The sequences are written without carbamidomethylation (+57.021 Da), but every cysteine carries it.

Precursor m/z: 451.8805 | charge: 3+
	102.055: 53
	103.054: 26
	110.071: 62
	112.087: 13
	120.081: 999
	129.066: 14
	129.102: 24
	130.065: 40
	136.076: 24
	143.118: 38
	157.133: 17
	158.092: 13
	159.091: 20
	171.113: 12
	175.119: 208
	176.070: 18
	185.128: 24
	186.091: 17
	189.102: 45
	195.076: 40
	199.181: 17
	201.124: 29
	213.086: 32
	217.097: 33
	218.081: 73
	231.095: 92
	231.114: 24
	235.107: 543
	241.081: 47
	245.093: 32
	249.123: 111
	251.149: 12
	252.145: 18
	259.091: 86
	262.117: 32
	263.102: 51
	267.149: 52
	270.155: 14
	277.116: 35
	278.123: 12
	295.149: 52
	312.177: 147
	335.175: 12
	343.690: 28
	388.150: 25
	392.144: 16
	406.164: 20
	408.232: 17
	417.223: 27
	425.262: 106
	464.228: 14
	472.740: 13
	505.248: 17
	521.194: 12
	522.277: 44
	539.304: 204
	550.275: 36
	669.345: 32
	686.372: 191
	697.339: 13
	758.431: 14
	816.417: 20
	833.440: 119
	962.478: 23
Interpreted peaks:
| m/z | ion |
|---|---|
| 102.06 | imm E |
| 110.07 | imm H |
| 112.09 | imm R-NH3 |
| 120.08 | imm F |
| 158.09 | y1-NH3 |
| 175.12 | y1 |
| 231.10 | int EE-CO |
| 235.11 | a2 |
| 241.08 | int EE-H2O |
| 245.09 | b2-H2O |
| 249.12 | int FE-CO |
| 251.15 | int LH |
| 259.09 | int EE |
| 262.12 | int FN |
| 263.10 | b2 |
| 270.16 | y4^2 |
| 277.12 | int FE |
| 295.15 | y2-NH3 |
| 312.18 | y2 |
| 335.18 | y5-NH3^2 |
| 343.69 | y5^2 |
| 388.15 | int FEE-H2O |
| 392.14 | b3 |
| 406.16 | int FEE |
| 408.23 | y3-NH3 |
| 417.22 | y6^2 |
| 425.26 | y3 |
| 472.74 | y7-H2O^2 |
| 522.28 | y4-NH3 |
| 539.30 | y4 |
| 669.35 | y5-NH3 |
| 686.37 | y5 |
| 816.42 | y6-NH3 |
| 833.44 | y6 |
| 962.48 | y7 |
Suggested sequence: N[+0.9840]FEEFFNLHR (prob. 0.99)
Precursor mass error: +3.5 ppm
Matched intensity: 82%
Bonds covered: 8 of 9
Stretches of unproven order: N1-F2

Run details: The analysed material came from Homo sapiens. Conditions of this sample: material: breast tumour tissue (FFPE) spiked with super-SILAC mix. The protein sample was treated with trypsin for digestion. How were the ions fragmented? By HCD.